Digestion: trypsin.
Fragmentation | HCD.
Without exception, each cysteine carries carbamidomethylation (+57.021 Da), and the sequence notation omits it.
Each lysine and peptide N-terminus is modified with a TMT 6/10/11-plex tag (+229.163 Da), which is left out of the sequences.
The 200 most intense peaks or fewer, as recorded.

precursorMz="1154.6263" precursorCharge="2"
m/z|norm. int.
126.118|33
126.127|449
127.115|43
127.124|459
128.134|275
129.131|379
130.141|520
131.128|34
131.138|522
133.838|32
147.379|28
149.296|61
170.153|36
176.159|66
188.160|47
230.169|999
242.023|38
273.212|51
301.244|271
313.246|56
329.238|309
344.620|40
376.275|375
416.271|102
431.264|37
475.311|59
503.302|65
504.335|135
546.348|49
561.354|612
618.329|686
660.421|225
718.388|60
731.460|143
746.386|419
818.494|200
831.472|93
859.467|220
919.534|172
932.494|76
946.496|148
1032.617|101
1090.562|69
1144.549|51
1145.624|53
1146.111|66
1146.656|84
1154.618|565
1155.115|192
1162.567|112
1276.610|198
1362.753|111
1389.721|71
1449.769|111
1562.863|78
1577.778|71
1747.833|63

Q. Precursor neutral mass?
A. From (m/z − 1.00728) × 2 we get 2307.238 Da.

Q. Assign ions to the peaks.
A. y1 = 376.275; y2 = 504.335; y3 = 561.354; y4 = 660.421; y5 = 731.460; y6 = 818.494; y7 = 919.534; y8 = 1032.617; y9 = 1146.656; y11 = 1362.753; y12 = 1449.769; y13 = 1562.863; b1 = 329.238; b2 = 416.271; b3 = 503.302; b4 = 618.329; b5 = 746.386; b6 = 859.467; b7 = 946.496; b9 = 1162.567; b10 = 1276.610; b11 = 1389.721; b13 = 1577.778; b9-H2O = 1144.549; a1 = 301.244; a3 = 475.311; a5 = 718.388; a6 = 831.472; p-H2O^2 = 1145.624; p-NH3^2 = 1146.111; p^2 = 1154.618; tag ion = 230.169; reporter ion = 126.118; reporter ion = 126.127; reporter ion = 127.124; reporter ion = 128.134; reporter ion = 129.131; reporter ion = 130.141; reporter ion = 131.138; p^2 isotope = 1155.115

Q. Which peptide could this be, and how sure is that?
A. VSSDQLSSENLTSAVGQK
ID confidence: almost certain

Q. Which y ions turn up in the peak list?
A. y1, y2, y3, y4, y5, y6, y7, y8, y9, y11, y12 and y13.

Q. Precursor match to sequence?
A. That is an error of +2.5 ppm, since the calculated m/z is 1154.6235.

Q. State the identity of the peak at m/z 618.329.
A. The identity of the m/z 618.329 peak is b4: the first 4 residues (VSSD), charge 1+.

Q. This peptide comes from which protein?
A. von Willebrand factor A domain-containing protein 8 (Vwa8, Q8CC88, Mus musculus), residues 1334 to 1351.